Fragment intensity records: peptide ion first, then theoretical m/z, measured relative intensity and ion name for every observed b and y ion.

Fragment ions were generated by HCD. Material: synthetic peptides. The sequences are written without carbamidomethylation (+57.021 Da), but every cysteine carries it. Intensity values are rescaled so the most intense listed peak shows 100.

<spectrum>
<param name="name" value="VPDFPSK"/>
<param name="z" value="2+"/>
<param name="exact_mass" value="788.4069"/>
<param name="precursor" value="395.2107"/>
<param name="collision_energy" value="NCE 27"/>
<mass>147.113 197.128 234.145 331.198 345.676 478.266 593.293 690.346</mass>
<intensity>4 3 2 19 100 17 18 37</intensity>
<annotation>"y1" "b2" "y2" "y3" "y6^2" "y4" "y5" "y6"</annotation>
</spectrum>

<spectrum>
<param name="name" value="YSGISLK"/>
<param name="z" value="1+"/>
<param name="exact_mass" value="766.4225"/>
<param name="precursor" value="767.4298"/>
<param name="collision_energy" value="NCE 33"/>
<mass>147.113 251.103 260.197 308.124 347.229 421.208 460.313 508.240 517.334 604.366 621.324</mass>
<intensity>30 14 24 29 100 13 12 22 28 21 7</intensity>
<annotation>"y1" "b2" "y2" "b3" "y3" "b4" "y4" "b5" "y5" "y6" "b6"</annotation>
</spectrum>

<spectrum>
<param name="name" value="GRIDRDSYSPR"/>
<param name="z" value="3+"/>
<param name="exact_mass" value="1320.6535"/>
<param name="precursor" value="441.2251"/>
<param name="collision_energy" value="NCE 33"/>
<mass>175.119 180.106 214.130 272.172 299.675 327.214 357.188 359.204 400.704 440.717 442.241 482.236 498.231 522.267 525.752 554.773 574.278 598.342 609.299 724.326</mass>
<intensity>36 3 18 34 18 5 53 65 14 62 44 16 41 49 64 100 8 4 53 24</intensity>
<annotation>"y1" "y3^2" "b2" "y2" "b5^2" "b3" "b6^2" "y3" "b7^2" "y7^2" "b4" "b8^2" "y8^2" "y4" "b9^2" "y9^2" "b10^2" "b5" "y5" "y6"</annotation>
</spectrum>

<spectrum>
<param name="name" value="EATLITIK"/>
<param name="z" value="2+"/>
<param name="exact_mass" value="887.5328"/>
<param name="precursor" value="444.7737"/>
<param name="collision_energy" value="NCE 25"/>
<mass>147.113 201.087 260.197 294.210 302.135 344.734 361.245 474.329 587.413 688.460 759.497</mass>
<intensity>22 8 13 4 2 18 95 100 34 40 4</intensity>
<annotation>"y1" "b2" "y2" "y5^2" "b3" "y6^2" "y3" "y4" "y5" "y6" "y7"</annotation>
</spectrum>

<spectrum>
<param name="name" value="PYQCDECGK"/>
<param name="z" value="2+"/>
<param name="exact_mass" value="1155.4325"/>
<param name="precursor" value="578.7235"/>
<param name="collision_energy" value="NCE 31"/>
<mass>147.113 204.134 261.123 364.165 389.182 448.665 493.208 530.197 549.213 608.234 664.240 768.265 793.282 896.324 953.313 1059.387</mass>
<intensity>10 21 60 35 24 7 23 13 4 21 12 81 3 92 4 100</intensity>
<annotation>"y1" "y2" "b2" "y3" "b3" "y7^2" "y4" "y8^2" "b4" "y5" "b5" "y6" "b6" "y7" "b7" "y8"</annotation>
</spectrum>

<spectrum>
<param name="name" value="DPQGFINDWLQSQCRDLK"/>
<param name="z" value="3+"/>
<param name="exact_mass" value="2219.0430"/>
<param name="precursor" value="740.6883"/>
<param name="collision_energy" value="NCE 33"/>
<mass>147.113 213.087 260.197 341.146 375.224 398.167 453.727 517.756 531.325 545.235 574.298 658.320 667.338 691.356 724.851 781.873 819.414 838.415 887.389 906.446 911.949 923.420 940.460 1004.489 1034.505 1073.469 1147.589 1186.553 1333.668 1448.695 1562.738</mass>
<intensity>24 30 57 19 4 22 3 8 6 16 11 14 32 16 17 49 10 42 7 51 24 8 100 15 44 4 25 1 11 6 6</intensity>
<annotation>"y1" "b2" "y2" "b3" "y3" "b4" "y7^2" "y8^2" "y4" "b5" "y9^2" "b6" "y10^2" "y5" "y11^2" "y12^2" "y6" "y13^2" "b8" "y7" "y14^2" "b15^2" "y15^2" "y16^2" "y8" "b9" "y9" "b10" "y10" "y11" "y12"</annotation>
</spectrum>

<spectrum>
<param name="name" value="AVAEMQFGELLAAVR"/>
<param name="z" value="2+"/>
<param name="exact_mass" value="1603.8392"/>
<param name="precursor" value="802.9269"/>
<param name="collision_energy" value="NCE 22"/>
<mass>171.113 175.119 242.150 274.187 345.224 371.193 416.262 502.233 529.346 552.314 617.834 630.292 642.430 682.356 717.874 767.408 771.472 777.360 828.494 834.381 963.424 975.562 1076.508 1103.621 1189.592 1234.661 1260.629 1331.666 1363.704 1430.735 1434.741</mass>
<intensity>12 21 14 21 40 35 53 28 27 4 10 38 21 13 49 2 15 43 100 8 13 85 17 57 25 38 18 8 11 9 9</intensity>
<annotation>"b2" "y1" "b3" "y2" "y3" "b4" "y4" "b5" "y5" "y10^2" "y11^2" "b6" "y6" "y12^2" "y13^2" "y14^2" "y7" "b7" "y8" "b8" "b9" "y9" "b10" "y10" "b11" "y11" "b12" "b13" "y12" "b14" "y13"</annotation>
</spectrum>

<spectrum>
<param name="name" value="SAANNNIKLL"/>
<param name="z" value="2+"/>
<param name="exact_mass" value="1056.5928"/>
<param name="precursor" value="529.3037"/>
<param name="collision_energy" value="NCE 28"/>
<mass>132.102 159.076 230.114 245.186 344.156 357.729 373.281 407.214 414.751 450.269 458.199 463.756 485.788 486.365 572.242 600.408 685.326 714.451 813.421 828.494 899.531 926.505 970.568</mass>
<intensity>37 100 27 59 8 2 69 6 7 18 6 5 3 16 12 15 42 26 20 42 57 19 3</intensity>
<annotation>"y1" "b2" "b3" "y2" "b4" "y6^2" "y3" "b8^2" "y7^2" "y8^2" "b5" "b9^2" "y9^2" "y4" "b6" "y5" "b7" "y6" "b8" "y7" "y8" "b9" "y9"</annotation>
</spectrum>

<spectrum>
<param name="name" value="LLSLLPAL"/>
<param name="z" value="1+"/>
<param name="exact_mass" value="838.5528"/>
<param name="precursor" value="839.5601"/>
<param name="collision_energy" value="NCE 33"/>
<mass>203.139 227.175 300.192 314.207 413.276 427.292 540.376</mass>
<intensity>5 57 100 61 16 51 8</intensity>
<annotation>"y2" "b2" "y3" "b3" "y4" "b4" "b5"</annotation>
</spectrum>

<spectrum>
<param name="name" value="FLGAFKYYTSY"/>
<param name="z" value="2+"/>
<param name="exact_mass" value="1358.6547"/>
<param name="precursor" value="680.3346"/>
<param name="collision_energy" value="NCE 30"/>
<mass>182.081 261.160 269.113 318.181 370.161 389.218 533.224 536.287 664.382 696.288 824.383 827.445 971.451 990.508 1042.488 1091.556 1099.510 1178.588 1212.594</mass>
<intensity>98 84 100 57 10 17 4 9 5 4 17 13 27 18 7 13 81 7 8</intensity>
<annotation>"y1" "b2" "y2" "b3" "y3" "b4" "y4" "b5" "b6" "y5" "y6" "b7" "y7" "b8" "y8" "b9" "y9" "b10" "y10"</annotation>
</spectrum>

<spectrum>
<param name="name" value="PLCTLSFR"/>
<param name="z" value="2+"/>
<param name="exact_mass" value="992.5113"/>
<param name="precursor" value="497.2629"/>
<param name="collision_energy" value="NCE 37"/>
<mass>175.119 211.144 322.187 371.175 392.195 409.219 522.303 623.351 783.382 896.466</mass>
<intensity>25 20 5 6 9 11 14 34 100 55</intensity>
<annotation>"y1" "b2" "y2" "b3" "y6^2" "y3" "y4" "y5" "y6" "y7"</annotation>
</spectrum>

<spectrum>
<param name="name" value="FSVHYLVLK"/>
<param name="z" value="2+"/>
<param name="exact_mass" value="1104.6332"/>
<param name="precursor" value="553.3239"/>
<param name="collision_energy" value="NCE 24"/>
<mass>147.113 235.108 260.197 334.176 359.265 386.739 423.729 436.274 471.235 472.349 479.790 634.298 635.413 747.382 772.472 846.451 871.540 958.572 959.535</mass>
<intensity>59 33 43 3 12 54 4 96 31 13 87 18 66 26 100 67 37 18 59</intensity>
<annotation>"y1" "b2" "y2" "b3" "y3" "y6^2" "b7^2" "y7^2" "b4" "y4" "y8^2" "b5" "y5" "b6" "y6" "b7" "y7" "y8" "b8"</annotation>
</spectrum>